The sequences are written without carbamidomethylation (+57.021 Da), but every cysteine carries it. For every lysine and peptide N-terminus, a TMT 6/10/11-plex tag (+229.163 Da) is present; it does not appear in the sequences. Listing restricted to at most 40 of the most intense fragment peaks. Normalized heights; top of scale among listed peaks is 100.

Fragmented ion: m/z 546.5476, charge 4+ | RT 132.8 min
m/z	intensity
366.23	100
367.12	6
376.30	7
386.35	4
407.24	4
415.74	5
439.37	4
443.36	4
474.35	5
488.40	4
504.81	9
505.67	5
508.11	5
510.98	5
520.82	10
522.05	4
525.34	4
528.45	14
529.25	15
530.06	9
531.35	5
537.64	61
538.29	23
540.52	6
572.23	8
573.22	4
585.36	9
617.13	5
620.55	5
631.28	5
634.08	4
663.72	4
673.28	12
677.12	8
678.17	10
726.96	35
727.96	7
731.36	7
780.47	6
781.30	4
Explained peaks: 376.30 y1 +K, 731.36 y4 +PEE, 366.23 y4^2+, 520.82 y7^2+ +PLV, 585.36 y8^2+ +E, 673.28 b4, 677.12 b10^2+, 726.96 b11^2+ +V
Candidates:
1. QEDAPMIEPLVPEEK, 0.99
PTMs: only the fixed ones | Calculated monoisotopic mass: 2182.1597 Da | Mass error: +0.7 ppm | Bond coverage: 6 of 14 | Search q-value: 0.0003 | Organism: Homo sapiens | Measured neutral mass: 2182.161 Da | Residues whose order the peaks leave open: Q1-A4, P5-I7, P9-L10, P12-E14

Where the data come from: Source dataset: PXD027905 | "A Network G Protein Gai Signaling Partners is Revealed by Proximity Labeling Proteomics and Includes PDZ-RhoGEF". organism=Homo sapiens. The study used BioID2 proximity labeling in intact cells to find proteins that selectively interact with the GTP-bound (active) form of Gαi1. Biotinylated proteins from cells expressing BioID2-tagged Gαi1 constructs, including a constitutively active mutant, were compared by TMT 10-plex quantitative proteomics. All conditions are multiplexed in one pooled, fractionated sample. Protein cleavage by trypsin. Instrument = Orbitrap Fusion; fragmentation = CID. Expect fragment mass errors of up to 0.5 m/z.